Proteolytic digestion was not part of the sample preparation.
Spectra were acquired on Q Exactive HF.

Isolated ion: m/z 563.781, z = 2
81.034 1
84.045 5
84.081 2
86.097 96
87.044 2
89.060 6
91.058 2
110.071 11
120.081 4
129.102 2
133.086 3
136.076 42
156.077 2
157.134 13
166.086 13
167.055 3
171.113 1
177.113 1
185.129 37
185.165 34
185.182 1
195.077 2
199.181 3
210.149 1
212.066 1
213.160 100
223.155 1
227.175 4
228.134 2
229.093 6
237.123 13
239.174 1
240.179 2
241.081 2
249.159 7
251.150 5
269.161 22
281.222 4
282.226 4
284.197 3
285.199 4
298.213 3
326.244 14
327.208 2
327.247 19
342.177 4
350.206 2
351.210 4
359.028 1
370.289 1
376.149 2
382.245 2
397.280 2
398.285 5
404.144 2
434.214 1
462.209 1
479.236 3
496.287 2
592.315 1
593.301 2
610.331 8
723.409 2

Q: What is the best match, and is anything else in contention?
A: [Gln->pyro-Glu]-QEYINNIHL, 0.99

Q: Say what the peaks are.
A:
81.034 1 unknown
84.045 5 a1
84.081 2 unknown
86.097 96 immonium L/I
87.044 2 unknown
89.060 6 unknown
91.058 2 unknown
110.071 11 immonium H
120.081 4 unknown
129.102 2 unknown
133.086 3 unknown
136.076 42 immonium Y
156.077 2 unknown
157.134 13 unknown
166.086 13 unknown
167.055 3 unknown
171.113 1 unknown
177.113 1 unknown
185.129 37 unknown
185.165 34 unknown
185.182 1 unknown
195.077 2 unknown
199.181 3 unknown
210.149 1 unknown
212.066 1 unknown
213.160 100 unknown
223.155 1 unknown
227.175 4 unknown
228.134 2 unknown
229.093 6 unknown
237.123 13 unknown
239.174 1 unknown
240.179 2 unknown
241.081 2 b2
249.159 7 unknown
251.150 5 y2-H2O
269.161 22 y2
281.222 4 unknown
282.226 4 unknown
284.197 3 unknown
285.199 4 unknown
298.213 3 unknown
326.244 14 unknown
327.208 2 unknown
327.247 19 unknown
342.177 4 INN internal
350.206 2 unknown
351.210 4 unknown
359.028 1 unknown
370.289 1 unknown
376.149 2 a3
382.245 2 y3
397.280 2 unknown
398.285 5 unknown
404.144 2 b3
434.214 1 unknown
462.209 1 unknown
479.236 3 NNIH internal
496.287 2 y4
592.315 1 unknown
593.301 2 y5-NH3
610.331 8 y5
723.409 2 y6

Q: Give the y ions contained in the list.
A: y2, y3, y4, y5 and y6.